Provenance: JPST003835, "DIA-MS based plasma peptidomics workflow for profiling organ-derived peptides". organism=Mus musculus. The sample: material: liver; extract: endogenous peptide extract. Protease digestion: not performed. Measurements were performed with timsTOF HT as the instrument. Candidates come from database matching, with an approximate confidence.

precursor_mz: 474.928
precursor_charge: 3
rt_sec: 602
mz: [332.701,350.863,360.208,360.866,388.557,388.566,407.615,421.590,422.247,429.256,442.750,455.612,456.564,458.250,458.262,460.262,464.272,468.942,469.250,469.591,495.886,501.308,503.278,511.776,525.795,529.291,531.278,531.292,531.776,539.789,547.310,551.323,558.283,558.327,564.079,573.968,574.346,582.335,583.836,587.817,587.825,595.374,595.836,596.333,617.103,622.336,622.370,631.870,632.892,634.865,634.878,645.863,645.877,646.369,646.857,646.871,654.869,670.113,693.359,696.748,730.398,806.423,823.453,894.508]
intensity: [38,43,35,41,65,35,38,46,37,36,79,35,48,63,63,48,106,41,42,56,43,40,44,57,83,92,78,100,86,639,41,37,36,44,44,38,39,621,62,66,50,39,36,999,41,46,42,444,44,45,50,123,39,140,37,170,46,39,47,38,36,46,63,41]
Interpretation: RAVMAAGARHGLVN (near certain)
Modified residues: none | Formula: C59H103N23O16S | Cleavages seen: 7 of 13 | Protein match: Sarcosine dehydrogenase, mitochondrial (Sardh, Q99LB7) | Location: 750-763 | Observed mass: 1421.762 Da
Ion assignments:
b9++	442.750
b4	458.250
RHGL internal	464.272
parent-NH3+++	469.250
b5	529.291
b11-NH3++	531.278
b11-NH3++ isotope	531.776
b11++	539.789
b12-NH3++	587.817
b12++	596.333
b13++	645.863
b13++ isotope	646.369
b13++ 2nd isotope	646.871
y8-NH3	806.423
y8	823.453
y9	894.508